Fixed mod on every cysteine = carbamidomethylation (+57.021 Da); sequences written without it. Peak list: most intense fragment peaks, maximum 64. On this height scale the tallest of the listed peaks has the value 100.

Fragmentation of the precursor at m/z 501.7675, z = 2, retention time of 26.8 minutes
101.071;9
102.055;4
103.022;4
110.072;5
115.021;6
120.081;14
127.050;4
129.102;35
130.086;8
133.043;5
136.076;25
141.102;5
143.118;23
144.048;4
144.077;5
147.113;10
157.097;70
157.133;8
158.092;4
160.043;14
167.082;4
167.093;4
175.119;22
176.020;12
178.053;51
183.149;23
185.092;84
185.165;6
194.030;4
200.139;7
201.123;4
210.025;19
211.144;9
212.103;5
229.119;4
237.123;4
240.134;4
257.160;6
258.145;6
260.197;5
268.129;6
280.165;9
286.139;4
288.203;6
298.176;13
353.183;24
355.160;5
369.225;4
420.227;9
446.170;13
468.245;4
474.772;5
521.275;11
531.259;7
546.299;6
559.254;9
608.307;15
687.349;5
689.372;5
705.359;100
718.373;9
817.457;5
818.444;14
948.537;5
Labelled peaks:
147.113 → y1+
260.197 → y2+
420.227 → y3+
521.275 → y4+
608.307 → y5+
705.359 → y6+
353.183 → y6++
818.444 → y7+
185.092 → b2+
298.176 → b3+
129.102 → y1-H2O+
130.086 → y1-NH3+
687.349 → y6-H2O+
167.082 → b2-H2O+
280.165 → b3-H2O+
157.097 → a2+
183.149 → internal PL-CO
211.144 → internal PL
268.129 → internal PST-H2O
286.139 → internal PST
446.170 → internal PSTC
559.254 → internal PSTCL
133.043 → imm. C(cam)
Hits:
1) SPLPSTCLK [0.99]
Chemical formula: C43H75N11O14S | Theoretical neutral mass: 1001.5216 Da | Error: -1.1 ppm | Matched intensity: 58% | Observed mass: 1001.520 Da

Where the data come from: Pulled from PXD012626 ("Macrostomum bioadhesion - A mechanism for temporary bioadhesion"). Sample from Macrostomum lignano. Experimental condition: strain: DV1; material: adhesive footprints. Cleavage enzyme: trypsin. MS instrument: Q Exactive | fragmentation: HCD.